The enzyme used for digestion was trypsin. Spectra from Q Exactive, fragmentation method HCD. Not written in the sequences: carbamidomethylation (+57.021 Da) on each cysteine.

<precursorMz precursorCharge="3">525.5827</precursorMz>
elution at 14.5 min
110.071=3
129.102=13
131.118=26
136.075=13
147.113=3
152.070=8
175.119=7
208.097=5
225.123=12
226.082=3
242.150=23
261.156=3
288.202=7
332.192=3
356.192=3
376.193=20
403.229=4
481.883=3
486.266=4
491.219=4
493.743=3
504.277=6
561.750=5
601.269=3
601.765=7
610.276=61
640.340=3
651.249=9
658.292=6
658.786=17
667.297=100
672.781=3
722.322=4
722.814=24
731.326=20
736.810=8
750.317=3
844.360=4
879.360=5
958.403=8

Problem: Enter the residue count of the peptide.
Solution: It contains 13 residues.

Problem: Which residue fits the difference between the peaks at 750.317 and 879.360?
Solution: The residue matching the gap of 129.043 is glutamate (E), residue mass 129.043.

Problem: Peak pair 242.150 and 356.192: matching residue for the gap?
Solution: A difference of 114.042 is observed; it matches asparagine (N), residue mass 114.043.

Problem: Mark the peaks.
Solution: 175.119 y1 +R, 376.193 y3 +NS, 491.219 y4 +D, 651.249 y5 +C, 750.317 y6 +V, 879.360 y7 +E, 561.750 y9++ +SR, 610.276 y10++ +P, 667.297 y11++ +N, 731.326 y12++ +Q, 242.150 b2 +LQ, 356.192 b3 +N, 601.269 y10-H2O++, 601.765 y10-NH3++, 658.292 y11-H2O++, 658.786 y11-NH3++, 722.322 y12-H2O++, 722.814 y12-NH3++, 225.123 b2-NH3

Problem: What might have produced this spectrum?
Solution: LQNPSREVCDNSR (prob. 99%)

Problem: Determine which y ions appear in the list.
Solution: y1, y3, y4, y5, y6, y7, y9, y10, y11 and y12.

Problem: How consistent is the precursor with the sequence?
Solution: The expected m/z is 525.5828, making the error -0.3 ppm.

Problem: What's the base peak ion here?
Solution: The ion observed at m/z 667.297 is y11++. It represents the last 11 residues (NPSREVCDNSR), charge 2+.

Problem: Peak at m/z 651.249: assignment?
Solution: That peak, m/z 651.249, is y5: the last 5 residues (CDNSR), charge 1+.